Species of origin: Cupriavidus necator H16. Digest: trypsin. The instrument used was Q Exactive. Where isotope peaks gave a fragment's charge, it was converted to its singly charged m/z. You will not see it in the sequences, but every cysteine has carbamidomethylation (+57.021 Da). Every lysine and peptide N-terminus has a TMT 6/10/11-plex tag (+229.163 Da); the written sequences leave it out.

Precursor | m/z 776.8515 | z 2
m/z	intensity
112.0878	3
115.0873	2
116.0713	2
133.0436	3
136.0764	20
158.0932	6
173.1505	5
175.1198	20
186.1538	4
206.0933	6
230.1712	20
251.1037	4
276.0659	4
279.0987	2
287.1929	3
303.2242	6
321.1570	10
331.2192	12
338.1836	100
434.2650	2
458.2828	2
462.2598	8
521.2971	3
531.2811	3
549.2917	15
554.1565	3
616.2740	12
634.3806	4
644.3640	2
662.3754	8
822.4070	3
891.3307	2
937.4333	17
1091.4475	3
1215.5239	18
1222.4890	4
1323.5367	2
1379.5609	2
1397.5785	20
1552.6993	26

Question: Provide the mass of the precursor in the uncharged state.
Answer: Applying (m/z − 1.00728) × 2 yields 1551.688 Da.

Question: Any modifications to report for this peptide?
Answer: None.

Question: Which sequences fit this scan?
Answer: TMSICDYDYR
Confidence: 0.99

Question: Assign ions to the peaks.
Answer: 175.12: y1 | 338.18: y2 | 616.27: y4 | 891.33: y6 | 1091.45: y8 | 1222.49: y9 | 331.22: b1 | 462.26: b2 | 549.29: b3 | 662.38: b4 | 822.41: b5 | 937.43: b6 | 1215.52: b8 | 158.09: y1-NH3 | 321.16: y2-NH3 | 531.28: b3-H2O | 644.36: b4-H2O | 303.22: a1 | 434.27: a2 | 521.30: a3 | 634.38: a4 | 1552.70: p | 251.10: internal DY-CO | 276.07: internal CD | 279.10: internal DY | 554.16: internal CDYD | 112.09: R-NH3 immonium | 133.04: C(cam) immonium | 136.08: Y immonium | 230.17: intact tag